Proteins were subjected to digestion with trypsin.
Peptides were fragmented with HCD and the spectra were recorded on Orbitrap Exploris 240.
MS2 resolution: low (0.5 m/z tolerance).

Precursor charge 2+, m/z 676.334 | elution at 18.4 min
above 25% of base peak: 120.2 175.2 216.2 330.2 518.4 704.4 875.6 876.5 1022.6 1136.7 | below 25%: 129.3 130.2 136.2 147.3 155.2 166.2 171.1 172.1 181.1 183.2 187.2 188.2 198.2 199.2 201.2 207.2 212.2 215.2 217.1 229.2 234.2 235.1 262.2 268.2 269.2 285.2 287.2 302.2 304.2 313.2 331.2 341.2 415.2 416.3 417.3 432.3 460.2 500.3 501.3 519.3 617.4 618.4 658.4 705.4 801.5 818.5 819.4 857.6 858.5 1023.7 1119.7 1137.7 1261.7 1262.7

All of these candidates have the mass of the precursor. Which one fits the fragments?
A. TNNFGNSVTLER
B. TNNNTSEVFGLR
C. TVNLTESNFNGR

TNNFGNSVTLER (A).

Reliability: 99%
Peak labels:
mz,ion
120.2,imm(F)
175.2,y1
188.2,a2
198.2,b2-H2O
199.2,b2-NH3
216.2,b2
287.2,y2-NH3
302.2,a3
304.2,y2
313.2,b3-NH3
330.2,b3
417.3,y3
460.2,b4-NH3
500.3,y4-H2O
518.4,y4
519.3,y4 iso1
617.4,y5
618.4,y5 iso1
704.4,y6
705.4,y6 iso1
801.5,y7-NH3
818.5,y7
819.4,y7 iso1
857.6,y8-H2O
858.5,y8-NH3
875.6,y8
876.5,y8 iso1
1022.6,y9
1023.7,y9 iso1
1119.7,y10-NH3
1136.7,y10
1137.7,y10 iso1